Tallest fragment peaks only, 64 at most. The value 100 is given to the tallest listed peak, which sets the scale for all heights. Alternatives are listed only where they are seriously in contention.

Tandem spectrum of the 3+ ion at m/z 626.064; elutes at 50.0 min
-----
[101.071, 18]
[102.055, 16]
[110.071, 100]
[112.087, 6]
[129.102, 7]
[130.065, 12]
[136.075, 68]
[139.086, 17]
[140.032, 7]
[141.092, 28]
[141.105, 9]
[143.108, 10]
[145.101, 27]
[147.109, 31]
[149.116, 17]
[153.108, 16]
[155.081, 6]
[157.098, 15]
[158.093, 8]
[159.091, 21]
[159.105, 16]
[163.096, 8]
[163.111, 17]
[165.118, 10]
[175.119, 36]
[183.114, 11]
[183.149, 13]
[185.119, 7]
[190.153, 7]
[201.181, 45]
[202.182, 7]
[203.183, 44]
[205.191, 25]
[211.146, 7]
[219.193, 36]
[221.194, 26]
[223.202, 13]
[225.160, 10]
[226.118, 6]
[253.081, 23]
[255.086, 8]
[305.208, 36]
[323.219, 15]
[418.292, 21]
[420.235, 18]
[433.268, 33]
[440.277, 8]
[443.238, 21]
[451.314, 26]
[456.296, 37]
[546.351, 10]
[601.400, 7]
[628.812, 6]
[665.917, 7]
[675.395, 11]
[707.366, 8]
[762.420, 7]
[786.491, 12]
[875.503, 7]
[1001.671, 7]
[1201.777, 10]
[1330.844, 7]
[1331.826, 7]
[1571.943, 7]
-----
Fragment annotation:
456.30  y4
175.12  y1
305.21  whole tag
433.27  b1
101.07  immonium Q
102.06  immonium E
675.40  b3
1201.78  y8
546.35  b2
158.09  y1-NH3
1330.84  y9
762.42  b4
665.92  y9 2+
601.40  y8 2+
1001.67  y6
875.50  b5
112.09  immonium R-NH3
Likeliest peptide: [iTRAQ8plex]-QLESLLK[iTRAQ8plex]PLAR (99%)
Modifications: an iTRAQ 8-plex tag on the N-terminus and an iTRAQ 8-plex tag on K7 | Matched intensity: 23% | Bonds covered: 7 of 10 | Neutral mass: 1875.170 Da | Residues the ladder does not order: L6-K7, P8-A10

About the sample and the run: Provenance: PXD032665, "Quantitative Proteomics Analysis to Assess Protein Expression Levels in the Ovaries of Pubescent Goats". Species sampled: Capra hircus. Conditions of this sample: strain: Anhui white goat; material: ovary; itraq mix: prepubertal and pubertal ovaries. Protease: trypsin. Acquisition instrument: Q Exactive HF.